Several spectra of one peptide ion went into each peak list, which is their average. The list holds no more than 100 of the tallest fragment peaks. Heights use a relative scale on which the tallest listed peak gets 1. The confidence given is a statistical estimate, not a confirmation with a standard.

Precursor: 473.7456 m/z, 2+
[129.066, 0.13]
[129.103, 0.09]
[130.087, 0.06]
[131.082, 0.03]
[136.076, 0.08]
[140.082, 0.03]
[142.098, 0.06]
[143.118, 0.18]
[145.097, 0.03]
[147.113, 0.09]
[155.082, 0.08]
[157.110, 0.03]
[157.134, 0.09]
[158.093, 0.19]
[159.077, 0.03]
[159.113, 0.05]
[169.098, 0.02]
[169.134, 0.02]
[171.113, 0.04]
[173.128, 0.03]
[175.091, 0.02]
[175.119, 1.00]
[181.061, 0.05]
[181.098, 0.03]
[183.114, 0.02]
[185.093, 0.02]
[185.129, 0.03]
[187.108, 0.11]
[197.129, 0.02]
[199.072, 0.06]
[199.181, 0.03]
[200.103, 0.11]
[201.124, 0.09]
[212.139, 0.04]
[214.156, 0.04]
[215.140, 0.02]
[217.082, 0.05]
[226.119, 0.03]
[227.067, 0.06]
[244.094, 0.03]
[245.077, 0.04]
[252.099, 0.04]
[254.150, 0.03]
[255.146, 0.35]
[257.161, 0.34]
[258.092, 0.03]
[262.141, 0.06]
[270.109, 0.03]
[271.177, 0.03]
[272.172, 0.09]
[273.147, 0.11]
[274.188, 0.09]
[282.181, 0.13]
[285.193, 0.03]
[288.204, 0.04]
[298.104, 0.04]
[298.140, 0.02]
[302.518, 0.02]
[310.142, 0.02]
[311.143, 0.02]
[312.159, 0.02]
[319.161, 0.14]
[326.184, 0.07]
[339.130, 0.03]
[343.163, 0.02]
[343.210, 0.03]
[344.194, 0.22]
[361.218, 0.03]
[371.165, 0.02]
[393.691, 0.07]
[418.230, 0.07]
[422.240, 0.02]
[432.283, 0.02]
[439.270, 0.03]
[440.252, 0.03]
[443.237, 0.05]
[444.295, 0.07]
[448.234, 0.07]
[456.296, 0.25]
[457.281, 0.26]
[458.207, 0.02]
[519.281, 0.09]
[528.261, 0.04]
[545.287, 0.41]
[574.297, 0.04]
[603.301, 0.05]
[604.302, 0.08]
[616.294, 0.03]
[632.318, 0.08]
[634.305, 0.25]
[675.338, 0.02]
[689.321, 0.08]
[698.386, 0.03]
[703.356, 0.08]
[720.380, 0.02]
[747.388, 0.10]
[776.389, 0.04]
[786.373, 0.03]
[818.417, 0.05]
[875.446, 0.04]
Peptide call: AGAIDTVGDK (prob. 99%)
PTMs: none | Formula: C39H67N11O16 | Share of listed intensity explained: 16% | Cleavages seen: 9 of 9 | Organism: Escherichia coli
Peak identities: 129.07 is b2, 129.10 is y1-H2O, 130.09 is y1-NH3, 147.11 is y1, 200.10 is b3, 262.14 is y2, 319.16 is y3, 418.23 is y4, 519.28 is y5, 616.29 is y6-H2O, 634.31 is y6, 747.39 is y7, 875.45 is y9

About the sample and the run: Sampled organism(s): Escherichia coli. The peptide ions were fragmented by HCD.